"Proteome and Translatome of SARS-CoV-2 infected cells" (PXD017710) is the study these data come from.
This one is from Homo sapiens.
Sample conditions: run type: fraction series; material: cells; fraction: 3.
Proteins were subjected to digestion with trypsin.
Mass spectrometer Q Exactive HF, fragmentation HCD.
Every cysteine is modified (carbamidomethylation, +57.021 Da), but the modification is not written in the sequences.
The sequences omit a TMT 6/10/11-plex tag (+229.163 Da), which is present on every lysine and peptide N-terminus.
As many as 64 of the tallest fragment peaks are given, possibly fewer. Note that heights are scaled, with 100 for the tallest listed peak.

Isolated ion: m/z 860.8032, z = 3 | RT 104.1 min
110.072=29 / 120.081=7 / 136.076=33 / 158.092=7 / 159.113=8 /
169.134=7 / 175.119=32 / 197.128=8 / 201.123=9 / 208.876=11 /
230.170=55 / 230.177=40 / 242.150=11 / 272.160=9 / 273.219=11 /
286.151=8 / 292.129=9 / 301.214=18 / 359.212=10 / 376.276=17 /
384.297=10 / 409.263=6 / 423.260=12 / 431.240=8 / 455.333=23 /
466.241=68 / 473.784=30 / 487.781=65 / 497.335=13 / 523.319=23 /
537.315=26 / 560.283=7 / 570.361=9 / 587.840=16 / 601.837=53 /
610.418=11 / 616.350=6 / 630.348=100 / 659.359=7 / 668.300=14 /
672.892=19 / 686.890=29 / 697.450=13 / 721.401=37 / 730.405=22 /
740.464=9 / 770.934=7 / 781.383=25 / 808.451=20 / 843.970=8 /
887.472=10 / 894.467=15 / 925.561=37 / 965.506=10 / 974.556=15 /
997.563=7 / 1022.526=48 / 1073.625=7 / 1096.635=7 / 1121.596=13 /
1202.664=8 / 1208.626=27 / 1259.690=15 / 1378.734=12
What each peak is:
y(1) 175.119
y(3) 466.241
y(5) 668.300
y(6) 781.383
y(7) 894.467
y(8) 965.506
y(9) 1022.526
y(10) 1121.596
y(11) 1208.626
y(13) 1378.734
b(1) 359.212
b(3)^2+ 423.260
b(4) 974.556
b(4)^2+ 487.781
b(5) 1073.625
b(5)^2+ 537.315
b(6) 1202.664
b(6)^2+ 601.837
b(7) 1259.690
b(7)^2+ 630.348
b(8)^2+ 686.890
b(9)^2+ 730.405
b(11)^2+ 808.451
b(12)^2+ 843.970
y(1)-NH3 158.092
y(2)-NH3 286.151
b(9)-H2O^2+ 721.401
b(10)-H2O^2+ 770.934
int(IS) 201.123
int(GAI) 242.150
int(YQ) 292.129
int(KEE) 616.350
immonium Y 136.076
whole tag 230.170
Proposed peptide: EKEEVEGISVGAILSDYQR
Match confidence: very strong, 99%
Modified residues: only the fixed ones; Precursor error: +1.1 ppm; Explained intensity: 66%; Bonds covered: 15 of 18; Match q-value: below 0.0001; Protein match: Diphthine--ammonia ligase (DPH6, Q7L8W6); Location: 105-123; Organism: Homo sapiens; Neutral mass: 2579.388 Da; Residues the ladder does not order: K2-E3, S15-D16, Y17-Q18